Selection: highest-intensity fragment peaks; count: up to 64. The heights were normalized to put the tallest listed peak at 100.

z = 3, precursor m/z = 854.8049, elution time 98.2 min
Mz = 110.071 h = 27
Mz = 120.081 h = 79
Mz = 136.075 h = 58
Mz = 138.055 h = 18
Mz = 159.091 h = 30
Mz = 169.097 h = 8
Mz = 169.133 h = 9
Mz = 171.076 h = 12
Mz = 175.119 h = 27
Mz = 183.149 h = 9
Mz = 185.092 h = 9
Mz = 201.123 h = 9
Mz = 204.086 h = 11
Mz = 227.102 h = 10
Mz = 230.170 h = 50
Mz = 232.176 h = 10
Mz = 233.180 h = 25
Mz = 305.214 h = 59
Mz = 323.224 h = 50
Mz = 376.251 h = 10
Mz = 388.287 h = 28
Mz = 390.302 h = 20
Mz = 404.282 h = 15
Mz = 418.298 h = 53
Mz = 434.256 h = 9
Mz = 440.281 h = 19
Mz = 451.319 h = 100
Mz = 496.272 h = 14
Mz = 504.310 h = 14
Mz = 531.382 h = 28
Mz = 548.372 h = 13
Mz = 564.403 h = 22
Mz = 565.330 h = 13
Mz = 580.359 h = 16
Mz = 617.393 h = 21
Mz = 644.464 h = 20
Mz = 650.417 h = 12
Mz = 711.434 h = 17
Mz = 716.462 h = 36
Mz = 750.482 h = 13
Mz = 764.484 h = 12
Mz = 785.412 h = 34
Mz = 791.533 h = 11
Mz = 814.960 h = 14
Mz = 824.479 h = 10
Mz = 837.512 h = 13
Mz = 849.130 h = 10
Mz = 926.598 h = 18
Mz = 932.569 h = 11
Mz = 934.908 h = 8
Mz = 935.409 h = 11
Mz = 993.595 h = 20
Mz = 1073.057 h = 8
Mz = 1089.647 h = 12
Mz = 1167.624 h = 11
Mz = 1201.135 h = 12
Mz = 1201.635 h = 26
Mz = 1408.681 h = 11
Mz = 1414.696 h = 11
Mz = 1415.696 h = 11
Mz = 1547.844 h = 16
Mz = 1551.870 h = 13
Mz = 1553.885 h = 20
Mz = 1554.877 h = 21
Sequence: (+304.21)-LLLFSDGNSQGATPAAIEK(+304.21) plus a sodium ion in place of a proton (+21.982 Da), site not determined, 90%
Taxon: Homo sapiens
Explained peaks:
Mz = 110.071 h = 27 id = unknown
Mz = 120.081 h = 79 id = imm. F
Mz = 136.075 h = 58 id = unknown
Mz = 138.055 h = 18 id = unknown
Mz = 159.091 h = 30 id = unknown
Mz = 169.097 h = 8 id = unknown
Mz = 169.133 h = 9 id = unknown
Mz = 171.076 h = 12 id = unknown
Mz = 175.119 h = 27 id = unknown
Mz = 183.149 h = 9 id = unknown
Mz = 185.092 h = 9 id = unknown
Mz = 201.123 h = 9 id = unknown
Mz = 204.086 h = 11 id = unknown
Mz = 227.102 h = 10 id = unknown
Mz = 230.170 h = 50 id = unknown
Mz = 232.176 h = 10 id = unknown
Mz = 233.180 h = 25 id = unknown
Mz = 305.214 h = 59 id = whole tag
Mz = 323.224 h = 50 id = unknown
Mz = 376.251 h = 10 id = unknown
Mz = 388.287 h = 28 id = unknown
Mz = 390.302 h = 20 id = a1
Mz = 404.282 h = 15 id = unknown
Mz = 418.298 h = 53 id = b1
Mz = 434.256 h = 9 id = unknown
Mz = 440.281 h = 19 id = unknown
Mz = 451.319 h = 100 id = y1
Mz = 496.272 h = 14 id = unknown
Mz = 504.310 h = 14 id = unknown
Mz = 531.382 h = 28 id = b2
Mz = 548.372 h = 13 id = unknown
Mz = 564.403 h = 22 id = unknown
Mz = 565.330 h = 13 id = unknown
Mz = 580.359 h = 16 id = y2
Mz = 617.393 h = 21 id = unknown
Mz = 644.464 h = 20 id = b3
Mz = 650.417 h = 12 id = unknown
Mz = 711.434 h = 17 id = unknown
Mz = 716.462 h = 36 id = unknown
Mz = 750.482 h = 13 id = unknown
Mz = 764.484 h = 12 id = y4
Mz = 785.412 h = 34 id = unknown
Mz = 791.533 h = 11 id = b4
Mz = 814.960 h = 14 id = unknown
Mz = 824.479 h = 10 id = unknown
Mz = 837.512 h = 13 id = unknown
Mz = 849.130 h = 10 id = precursor-NH3³⁺
Mz = 926.598 h = 18 id = unknown
Mz = 932.569 h = 11 id = y6
Mz = 934.908 h = 8 id = unknown
Mz = 935.409 h = 11 id = unknown
Mz = 993.595 h = 20 id = unknown
Mz = 1073.057 h = 8 id = y18²⁺
Mz = 1089.647 h = 12 id = unknown
Mz = 1167.624 h = 11 id = unknown
Mz = 1201.135 h = 12 id = unknown
Mz = 1201.635 h = 26 id = unknown
Mz = 1408.681 h = 11 id = unknown
Mz = 1414.696 h = 11 id = unknown
Mz = 1415.696 h = 11 id = unknown
Mz = 1547.844 h = 16 id = y13
Mz = 1551.870 h = 13 id = unknown
Mz = 1553.885 h = 20 id = unknown
Mz = 1554.877 h = 21 id = unknown

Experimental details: Origin (species): Homo sapiens. Digestion: trypsin. Peptides were fragmented with HCD and the spectra were recorded on Orbitrap Exploris 480.